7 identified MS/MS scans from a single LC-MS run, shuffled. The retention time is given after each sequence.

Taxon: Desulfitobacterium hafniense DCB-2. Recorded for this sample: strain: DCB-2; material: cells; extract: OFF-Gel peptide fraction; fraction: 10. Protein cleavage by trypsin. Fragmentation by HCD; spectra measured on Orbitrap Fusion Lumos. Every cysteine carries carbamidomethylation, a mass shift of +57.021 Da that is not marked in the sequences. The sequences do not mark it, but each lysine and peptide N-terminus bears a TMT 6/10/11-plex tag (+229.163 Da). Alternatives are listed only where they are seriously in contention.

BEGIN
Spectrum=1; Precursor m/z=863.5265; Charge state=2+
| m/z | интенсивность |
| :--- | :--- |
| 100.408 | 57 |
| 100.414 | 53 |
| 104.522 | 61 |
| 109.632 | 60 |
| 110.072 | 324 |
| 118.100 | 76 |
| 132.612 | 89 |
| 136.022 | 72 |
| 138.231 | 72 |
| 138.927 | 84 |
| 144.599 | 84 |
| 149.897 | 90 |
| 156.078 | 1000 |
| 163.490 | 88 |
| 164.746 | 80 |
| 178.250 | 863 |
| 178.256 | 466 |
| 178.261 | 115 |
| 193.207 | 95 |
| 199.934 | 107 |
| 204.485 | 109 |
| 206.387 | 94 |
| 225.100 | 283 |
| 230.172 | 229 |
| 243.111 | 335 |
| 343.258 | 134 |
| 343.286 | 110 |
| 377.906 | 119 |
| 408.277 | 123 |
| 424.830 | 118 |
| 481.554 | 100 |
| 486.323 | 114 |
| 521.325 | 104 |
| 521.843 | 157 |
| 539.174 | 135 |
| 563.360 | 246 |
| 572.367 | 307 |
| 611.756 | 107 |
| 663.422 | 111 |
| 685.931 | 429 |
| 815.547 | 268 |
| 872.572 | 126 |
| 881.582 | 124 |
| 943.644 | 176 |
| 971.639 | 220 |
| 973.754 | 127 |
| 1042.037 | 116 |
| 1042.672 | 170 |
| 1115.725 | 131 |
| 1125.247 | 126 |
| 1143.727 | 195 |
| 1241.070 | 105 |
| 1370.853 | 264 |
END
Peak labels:
y1+	156.078
y2+	243.111
b1+	343.258
b3+	815.547
b4+	872.572
b5+	971.639
b6+	1042.672
b6++	521.843
b7+	1143.727
b7++	572.367
b9+	1370.853
b9++	685.931
y2-H2O+	225.100
b7-H2O++	563.360
a5+	943.644
a7+	1115.725
imm H	110.072
cleaved tag	230.172
Peptide candidates:
* IKDGVATLNLSH (0.99)
Retention time: 82.2 min

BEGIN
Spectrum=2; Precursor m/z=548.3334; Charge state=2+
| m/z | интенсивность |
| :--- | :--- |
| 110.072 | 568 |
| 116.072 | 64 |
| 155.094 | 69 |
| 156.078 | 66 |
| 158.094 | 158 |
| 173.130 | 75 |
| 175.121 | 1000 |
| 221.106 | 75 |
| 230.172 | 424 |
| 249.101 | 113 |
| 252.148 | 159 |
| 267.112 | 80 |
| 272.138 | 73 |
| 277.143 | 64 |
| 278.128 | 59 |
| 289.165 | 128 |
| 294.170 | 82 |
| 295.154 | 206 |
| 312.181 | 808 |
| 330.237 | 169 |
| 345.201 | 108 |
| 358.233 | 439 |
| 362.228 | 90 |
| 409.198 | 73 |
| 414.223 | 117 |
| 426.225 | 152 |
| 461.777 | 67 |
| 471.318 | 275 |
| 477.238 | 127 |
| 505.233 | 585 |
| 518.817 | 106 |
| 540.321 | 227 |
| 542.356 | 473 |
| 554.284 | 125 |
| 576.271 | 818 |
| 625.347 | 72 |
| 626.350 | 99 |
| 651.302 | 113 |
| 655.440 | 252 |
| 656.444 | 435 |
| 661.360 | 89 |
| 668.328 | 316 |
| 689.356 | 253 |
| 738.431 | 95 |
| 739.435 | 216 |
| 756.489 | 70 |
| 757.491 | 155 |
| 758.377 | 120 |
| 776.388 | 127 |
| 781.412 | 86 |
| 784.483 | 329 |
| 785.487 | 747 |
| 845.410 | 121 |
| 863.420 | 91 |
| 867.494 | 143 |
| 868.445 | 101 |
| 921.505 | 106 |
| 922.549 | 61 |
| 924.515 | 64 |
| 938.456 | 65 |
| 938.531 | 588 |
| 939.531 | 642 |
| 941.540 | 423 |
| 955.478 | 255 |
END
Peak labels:
y1+	175.121
y2+	312.181
y5+	625.347
y6+	738.431
b1+	358.233
b2+	471.318
b3+	542.356
b4+	655.440
b5+	784.483
y1-NH3+	158.094
y2-H2O+	294.170
y2-NH3+	295.154
a1+	330.237
a5+	756.489
imm H	110.072
cleaved tag	230.172
Peptide candidates:
* QLALEHR (0.99)
Retention time: 55.8 min

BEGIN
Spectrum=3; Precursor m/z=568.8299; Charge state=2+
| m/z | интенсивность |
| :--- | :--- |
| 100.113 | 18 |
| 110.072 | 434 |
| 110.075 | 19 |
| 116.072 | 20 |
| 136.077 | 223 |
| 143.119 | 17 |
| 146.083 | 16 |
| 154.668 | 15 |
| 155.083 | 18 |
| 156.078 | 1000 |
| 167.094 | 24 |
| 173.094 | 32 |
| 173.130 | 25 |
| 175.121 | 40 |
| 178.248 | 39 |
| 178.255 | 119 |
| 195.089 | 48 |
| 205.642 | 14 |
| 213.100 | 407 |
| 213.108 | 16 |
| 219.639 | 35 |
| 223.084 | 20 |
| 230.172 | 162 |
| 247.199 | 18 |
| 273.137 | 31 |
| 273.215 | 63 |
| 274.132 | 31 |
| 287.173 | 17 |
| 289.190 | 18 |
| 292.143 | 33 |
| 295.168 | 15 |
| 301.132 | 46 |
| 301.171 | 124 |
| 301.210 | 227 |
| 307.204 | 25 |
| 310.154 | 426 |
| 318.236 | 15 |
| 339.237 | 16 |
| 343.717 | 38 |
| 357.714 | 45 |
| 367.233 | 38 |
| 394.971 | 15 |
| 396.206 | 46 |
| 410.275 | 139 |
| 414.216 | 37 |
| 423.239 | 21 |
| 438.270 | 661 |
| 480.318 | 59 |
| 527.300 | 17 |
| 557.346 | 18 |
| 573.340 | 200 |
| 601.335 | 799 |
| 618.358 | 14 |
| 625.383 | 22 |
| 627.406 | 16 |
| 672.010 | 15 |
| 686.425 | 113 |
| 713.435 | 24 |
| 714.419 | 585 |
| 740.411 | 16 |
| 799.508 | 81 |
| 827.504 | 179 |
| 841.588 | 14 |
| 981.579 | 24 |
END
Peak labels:
y1+	156.078
y2+	213.100
y3+	310.154
y4+	423.239
b1+	301.210
b2+	438.270
b3+	601.335
b4+	714.419
b4++	357.714
b5+	827.504
b7+	981.579
y2-H2O+	195.089
y3-H2O+	292.143
a1+	273.215
a2+	410.275
a3+	573.340
a4+	686.425
a5+	799.508
PG internal	155.083
HY-CO internal	273.137
HY internal	301.132
HYL internal	414.216
HYLL internal	527.300
imm H	110.072
imm Y	136.077
cleaved tag	230.172
Peptide candidates:
* AHYLLPGH (0.99)
Retention time: 66.2 min

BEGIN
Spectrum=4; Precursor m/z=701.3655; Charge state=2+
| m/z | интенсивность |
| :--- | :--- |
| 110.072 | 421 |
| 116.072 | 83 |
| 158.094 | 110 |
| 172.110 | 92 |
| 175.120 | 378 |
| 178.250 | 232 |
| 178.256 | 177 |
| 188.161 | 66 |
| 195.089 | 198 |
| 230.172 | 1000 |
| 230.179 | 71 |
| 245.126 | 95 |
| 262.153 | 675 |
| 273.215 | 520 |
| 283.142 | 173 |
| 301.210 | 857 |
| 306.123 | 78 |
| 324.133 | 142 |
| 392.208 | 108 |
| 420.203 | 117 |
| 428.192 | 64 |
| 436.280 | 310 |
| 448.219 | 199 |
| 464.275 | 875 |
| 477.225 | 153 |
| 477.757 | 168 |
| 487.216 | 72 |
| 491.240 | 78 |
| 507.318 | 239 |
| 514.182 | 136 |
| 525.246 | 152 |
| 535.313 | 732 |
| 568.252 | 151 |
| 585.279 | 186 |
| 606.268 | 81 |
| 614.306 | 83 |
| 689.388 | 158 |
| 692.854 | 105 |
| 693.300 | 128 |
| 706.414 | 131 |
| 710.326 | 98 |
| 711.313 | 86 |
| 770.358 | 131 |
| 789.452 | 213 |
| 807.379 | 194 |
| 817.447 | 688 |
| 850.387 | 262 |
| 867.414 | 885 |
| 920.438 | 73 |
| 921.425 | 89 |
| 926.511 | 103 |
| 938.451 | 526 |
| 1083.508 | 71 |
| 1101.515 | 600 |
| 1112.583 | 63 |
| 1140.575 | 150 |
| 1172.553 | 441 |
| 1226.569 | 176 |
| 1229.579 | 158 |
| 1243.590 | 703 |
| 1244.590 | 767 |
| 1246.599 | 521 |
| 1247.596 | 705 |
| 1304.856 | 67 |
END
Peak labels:
y1+	175.120
y2+	262.153
y4+	448.219
y5+	585.279
y7+	770.358
y8+	867.414
y9+	938.451
y10+	1101.515
b1+	301.210
b2+	464.275
b3+	535.313
b5+	689.388
b6+	817.447
b7++	477.757
b9+	1140.575
b10++	614.306
y1-NH3+	158.094
y2-NH3+	245.126
y5-NH3+	568.252
y8-NH3+	850.387
y9-H2O+	920.438
y9-NH3+	921.425
y10-H2O+	1083.508
a1+	273.215
a2+	436.280
a3+	507.318
a6+	789.452
a9+	1112.583
parent-NH3++	692.854
HG internal	195.089
PGQ internal	283.142
HGQ[+0.9840] internal	324.133
PGQH internal	420.203
PGQHG internal	477.225
PGQHGQ[+0.9840] internal	606.268
imm H	110.072
cleaved tag	230.172
Peptide candidates:
* AYAPGQHGQ[+0.9840]SR (0.98)
Retention time: 41.5 min

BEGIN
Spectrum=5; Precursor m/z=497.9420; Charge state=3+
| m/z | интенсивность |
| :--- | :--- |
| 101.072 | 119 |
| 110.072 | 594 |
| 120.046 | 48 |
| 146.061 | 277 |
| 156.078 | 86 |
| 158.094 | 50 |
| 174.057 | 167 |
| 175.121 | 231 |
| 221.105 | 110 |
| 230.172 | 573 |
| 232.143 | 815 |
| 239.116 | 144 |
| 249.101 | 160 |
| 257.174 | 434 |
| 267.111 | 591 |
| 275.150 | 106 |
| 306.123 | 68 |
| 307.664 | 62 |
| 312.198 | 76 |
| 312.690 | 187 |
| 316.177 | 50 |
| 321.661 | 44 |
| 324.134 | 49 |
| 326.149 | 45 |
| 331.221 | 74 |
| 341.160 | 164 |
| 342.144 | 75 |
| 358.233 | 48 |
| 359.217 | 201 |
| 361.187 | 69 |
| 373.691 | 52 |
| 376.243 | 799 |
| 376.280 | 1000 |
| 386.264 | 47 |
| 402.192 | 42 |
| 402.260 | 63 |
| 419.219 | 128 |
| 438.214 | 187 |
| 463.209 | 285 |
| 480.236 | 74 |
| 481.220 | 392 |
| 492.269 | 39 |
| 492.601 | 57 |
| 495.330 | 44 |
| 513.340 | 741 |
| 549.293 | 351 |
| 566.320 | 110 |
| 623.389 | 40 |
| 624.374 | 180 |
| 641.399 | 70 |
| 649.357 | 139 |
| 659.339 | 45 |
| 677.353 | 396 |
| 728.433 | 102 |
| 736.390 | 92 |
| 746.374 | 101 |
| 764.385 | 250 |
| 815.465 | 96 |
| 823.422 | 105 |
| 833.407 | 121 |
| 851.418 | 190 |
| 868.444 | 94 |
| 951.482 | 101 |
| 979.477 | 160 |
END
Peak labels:
y1+	376.280
y2+	513.340
y2++	257.174
y3+	641.399
y4+	728.433
y5+	815.465
b1+	359.217
b2+	549.293
b3+	677.353
b4+	764.385
b5+	851.418
b6+	979.477
y2-H2O+	495.330
y3-H2O+	623.389
y3-NH3+	624.374
y3-NH3++	312.690
b3-H2O+	659.339
b4-H2O+	746.374
b5-H2O+	833.407
a1+	331.221
a3+	649.357
a4+	736.390
a5+	823.422
a6+	951.482
parent-NH3+++	492.269
imm Q	101.072
imm H	110.072
cleaved tag	230.172
parent-NH3+++ isotope	492.601
Peptide candidates:
* EW[+3.9949]QSSQHK (0.90)
Retention time: 49.4 min

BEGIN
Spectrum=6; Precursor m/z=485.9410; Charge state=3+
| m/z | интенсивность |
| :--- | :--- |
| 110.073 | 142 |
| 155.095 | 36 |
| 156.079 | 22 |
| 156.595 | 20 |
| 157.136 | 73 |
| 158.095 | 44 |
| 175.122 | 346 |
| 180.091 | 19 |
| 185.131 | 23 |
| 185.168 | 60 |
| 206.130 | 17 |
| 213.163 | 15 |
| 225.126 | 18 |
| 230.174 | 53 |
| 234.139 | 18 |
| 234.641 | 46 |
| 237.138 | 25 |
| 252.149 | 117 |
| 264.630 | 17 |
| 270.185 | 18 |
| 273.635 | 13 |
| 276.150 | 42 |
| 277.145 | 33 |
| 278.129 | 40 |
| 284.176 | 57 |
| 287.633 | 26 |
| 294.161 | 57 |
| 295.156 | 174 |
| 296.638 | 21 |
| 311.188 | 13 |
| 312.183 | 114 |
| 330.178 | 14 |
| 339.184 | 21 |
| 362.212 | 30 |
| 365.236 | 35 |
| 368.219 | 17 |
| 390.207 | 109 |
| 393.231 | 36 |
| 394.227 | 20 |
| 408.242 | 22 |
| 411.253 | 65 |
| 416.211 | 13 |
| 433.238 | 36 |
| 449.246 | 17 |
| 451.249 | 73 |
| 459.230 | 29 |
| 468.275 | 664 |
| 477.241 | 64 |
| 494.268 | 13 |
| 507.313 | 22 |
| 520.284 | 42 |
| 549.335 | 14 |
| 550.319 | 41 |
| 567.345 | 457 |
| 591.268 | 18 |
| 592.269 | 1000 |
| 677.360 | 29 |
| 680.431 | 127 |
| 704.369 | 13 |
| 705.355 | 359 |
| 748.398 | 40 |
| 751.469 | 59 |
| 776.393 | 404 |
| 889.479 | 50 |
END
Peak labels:
y1+	175.122
y2+	312.183
y2++	156.595
y3+	411.253
y3++	206.130
y4+	468.275
y4++	234.641
y5+	567.345
y5++	284.176
y6+	680.431
y7+	751.469
b1+	390.207
b2+	477.241
b3+	592.269
b4+	705.355
b5+	776.393
b6+	889.479
y1-NH3+	158.095
y2-NH3+	295.156
y3-NH3+	394.227
y4-NH3+	451.249
y5-NH3+	550.319
b2-H2O+	459.230
a1+	362.212
a2+	449.246
a4+	677.360
a5+	748.398
IA-CO internal	157.136
IA internal	185.131
IV-CO internal	185.168
IV internal	213.163
VH internal	237.138
IVG internal	270.185
GVH internal	294.161
VGVH internal	393.231
imm H	110.073
cleaved tag	230.174
Peptide candidates:
* CSDIAIVGVHR (0.99)
Retention time: 70.3 min

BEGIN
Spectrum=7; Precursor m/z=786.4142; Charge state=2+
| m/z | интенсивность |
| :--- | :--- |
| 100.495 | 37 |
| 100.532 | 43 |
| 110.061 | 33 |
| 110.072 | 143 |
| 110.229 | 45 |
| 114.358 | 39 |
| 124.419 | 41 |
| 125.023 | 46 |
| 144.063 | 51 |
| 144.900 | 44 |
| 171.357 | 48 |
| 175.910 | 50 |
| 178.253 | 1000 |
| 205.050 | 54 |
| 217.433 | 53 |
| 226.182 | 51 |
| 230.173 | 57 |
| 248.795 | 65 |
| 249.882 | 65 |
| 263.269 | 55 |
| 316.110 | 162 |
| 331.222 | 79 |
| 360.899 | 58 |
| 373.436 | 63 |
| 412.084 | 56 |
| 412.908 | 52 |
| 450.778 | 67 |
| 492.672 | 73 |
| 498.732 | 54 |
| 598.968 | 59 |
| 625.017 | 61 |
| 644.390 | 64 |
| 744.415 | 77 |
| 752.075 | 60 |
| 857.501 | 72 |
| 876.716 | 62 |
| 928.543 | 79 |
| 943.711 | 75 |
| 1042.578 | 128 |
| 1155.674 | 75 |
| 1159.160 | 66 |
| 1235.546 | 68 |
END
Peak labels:
y2+	316.110
b1+	331.222
b5+	744.415
b6+	857.501
b7+	928.543
b8+	1042.578
b9+	1155.674
imm H	110.072
cleaved tag	230.173
Peptide candidates:
* TPSQTLANLTHC (0.99)
Retention time: 82.0 min